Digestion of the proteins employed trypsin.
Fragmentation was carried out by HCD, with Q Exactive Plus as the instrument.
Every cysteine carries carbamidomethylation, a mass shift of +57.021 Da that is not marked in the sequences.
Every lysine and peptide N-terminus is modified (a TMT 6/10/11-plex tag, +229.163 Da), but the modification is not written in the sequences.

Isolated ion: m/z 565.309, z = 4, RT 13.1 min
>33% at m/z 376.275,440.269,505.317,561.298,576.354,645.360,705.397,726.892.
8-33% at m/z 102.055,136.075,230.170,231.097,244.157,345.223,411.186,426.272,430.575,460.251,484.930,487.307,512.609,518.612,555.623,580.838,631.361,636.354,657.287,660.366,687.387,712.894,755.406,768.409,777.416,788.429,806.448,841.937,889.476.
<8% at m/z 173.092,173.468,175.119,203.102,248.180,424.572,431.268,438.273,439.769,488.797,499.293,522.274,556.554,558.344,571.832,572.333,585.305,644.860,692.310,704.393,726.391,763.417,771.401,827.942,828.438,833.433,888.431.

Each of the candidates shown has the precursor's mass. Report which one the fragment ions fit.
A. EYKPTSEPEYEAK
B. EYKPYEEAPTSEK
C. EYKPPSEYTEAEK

The answer is C.

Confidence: 0.99
Matched peaks: 376.275 is y1, 505.317 is y2, 576.354 is y3, 705.397 is y4, 806.448 is y5, 522.274 is b2, 440.269 is b3++, 488.797 is b4++, 580.838 is b6++, 645.360 is b7++, 726.892 is b8++, 777.416 is b9++, 841.937 is b10++, 487.307 is y2-H2O, 244.157 is y2-H2O++, 558.344 is y3-H2O, 687.387 is y4-H2O, 788.429 is y5-H2O, 431.268 is b3-H2O++, 571.832 is b6-H2O++, 636.354 is b7-H2O++, 768.409 is b9-H2O++, 203.102 is int. TE-CO, 231.097 is int. TE, 411.186 is int. PPSE, 102.055 is immonium E, 136.075 is immonium Y, 230.170 is tag ion, 572.333 is b6-H2O++ isotope